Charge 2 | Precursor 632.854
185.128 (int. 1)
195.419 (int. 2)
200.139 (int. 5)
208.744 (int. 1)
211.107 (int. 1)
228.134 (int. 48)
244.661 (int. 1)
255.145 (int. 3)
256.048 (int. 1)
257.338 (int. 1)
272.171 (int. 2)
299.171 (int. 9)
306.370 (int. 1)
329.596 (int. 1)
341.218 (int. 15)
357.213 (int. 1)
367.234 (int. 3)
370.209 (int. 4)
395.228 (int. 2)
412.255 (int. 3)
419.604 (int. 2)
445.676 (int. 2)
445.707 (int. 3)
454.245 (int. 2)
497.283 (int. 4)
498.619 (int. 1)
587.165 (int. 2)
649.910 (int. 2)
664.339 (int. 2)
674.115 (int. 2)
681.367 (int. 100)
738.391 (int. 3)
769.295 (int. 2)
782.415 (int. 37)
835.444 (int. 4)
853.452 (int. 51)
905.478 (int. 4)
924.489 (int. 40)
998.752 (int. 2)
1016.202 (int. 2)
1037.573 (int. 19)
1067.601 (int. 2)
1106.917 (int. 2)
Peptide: INLAATPSPQPR
Confidence in the match: firm
Modified residues: none | Elemental formula: C55H93N17O17 | Calculated mass: 1263.6935 Da | Share of listed intensity explained: 89% | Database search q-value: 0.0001 | Stretches of unproven order: I1-N2, P7-S8, P9-Q10, P11-R12
Ion assignments: 272.17 y2, 497.28 y4, 681.37 y6, 782.42 y7, 853.45 y8, 924.49 y9, 1037.57 y10, 228.13 b2, 341.22 b3, 412.26 b4, 255.15 y2-NH3, 664.34 y6-NH3, 835.44 y8-H2O, 211.11 b2-NH3, 395.23 b4-NH3, 200.14 a2, 185.13 LA internal, 299.17 NLA internal, 357.21 LAAT internal, 370.21 NLAA internal

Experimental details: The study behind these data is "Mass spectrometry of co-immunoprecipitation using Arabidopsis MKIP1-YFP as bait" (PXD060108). Species: Arabidopsis thaliana. Recorded for this sample: strain: Col-0; extract: anti-YFP co-immunoprecipitate. The peptides result from digestion with trypsin. Measured on Q Exactive. Fragment peaks have been charge-reduced to 1+ wherever their charge could be determined.